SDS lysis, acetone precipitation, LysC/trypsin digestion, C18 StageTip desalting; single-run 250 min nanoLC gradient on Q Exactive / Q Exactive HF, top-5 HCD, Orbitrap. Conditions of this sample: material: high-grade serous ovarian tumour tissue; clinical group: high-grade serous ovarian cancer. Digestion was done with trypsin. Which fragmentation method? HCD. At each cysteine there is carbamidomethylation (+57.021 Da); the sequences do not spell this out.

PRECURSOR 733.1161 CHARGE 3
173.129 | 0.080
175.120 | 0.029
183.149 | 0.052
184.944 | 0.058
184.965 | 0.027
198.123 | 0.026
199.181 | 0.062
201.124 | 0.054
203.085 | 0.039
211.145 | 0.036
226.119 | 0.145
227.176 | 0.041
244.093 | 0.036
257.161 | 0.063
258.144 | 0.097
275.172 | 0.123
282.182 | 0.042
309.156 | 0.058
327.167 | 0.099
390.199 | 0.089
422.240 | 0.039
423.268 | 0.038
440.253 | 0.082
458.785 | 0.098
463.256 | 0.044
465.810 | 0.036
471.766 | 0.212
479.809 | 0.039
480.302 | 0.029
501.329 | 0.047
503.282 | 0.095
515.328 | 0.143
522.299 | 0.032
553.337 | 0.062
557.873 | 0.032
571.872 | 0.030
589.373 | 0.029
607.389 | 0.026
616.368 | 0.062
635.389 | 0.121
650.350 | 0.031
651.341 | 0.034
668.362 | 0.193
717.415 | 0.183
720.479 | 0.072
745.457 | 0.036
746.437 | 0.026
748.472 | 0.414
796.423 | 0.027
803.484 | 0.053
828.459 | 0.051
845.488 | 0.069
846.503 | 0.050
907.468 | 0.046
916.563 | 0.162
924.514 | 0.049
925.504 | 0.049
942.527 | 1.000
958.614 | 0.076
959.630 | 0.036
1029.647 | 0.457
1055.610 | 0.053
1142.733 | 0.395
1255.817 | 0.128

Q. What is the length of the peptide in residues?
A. Residue count: 19.

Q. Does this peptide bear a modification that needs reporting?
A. Yes, the peptide is modified: acetylation on the N-terminus.

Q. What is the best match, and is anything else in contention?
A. [Acetyl]-LLKTHLPLALLPQTLLDQK (0.98)

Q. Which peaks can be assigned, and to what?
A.
942.527 → y8
1029.647 → b9
748.472 → b6
1142.733 → b10
471.766 → y8++
668.362 → internal-PQTLLD
717.415 → y6
226.119 → internal-PQ
515.328 → b9++
1255.817 → b11
275.172 → y2
635.389 → b5
327.167 → internal-PQT
258.144 → y2-NH3
503.282 → y4
390.199 → y3
440.253 → internal-LPQT
958.614 → b8
720.479 → a6
257.161 → y2-H2O
199.181 → internal-LL-CO
553.337 → internal-PQTLL
616.368 → y5
309.156 → internal-PQT-H2O
1055.610 → y9
183.149 → internal-LP-CO
925.504 → y8-NH3
924.514 → y8-H2O
463.256 → y8-NH3++
282.182 → internal-PLA
227.176 → internal-LL
479.809 → b8++
423.268 → b7++
211.145 → internal-LP
244.093 → internal-DQ
571.872 → b10++
198.123 → internal-PQ-CO

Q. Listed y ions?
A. y2, y3, y4, y5, y6, y8 and y9.

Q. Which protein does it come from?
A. Sulfotransferase 1A1 (SULT1A1, P50225), residues 104 to 122 (other genes whose proteins hold it: 1).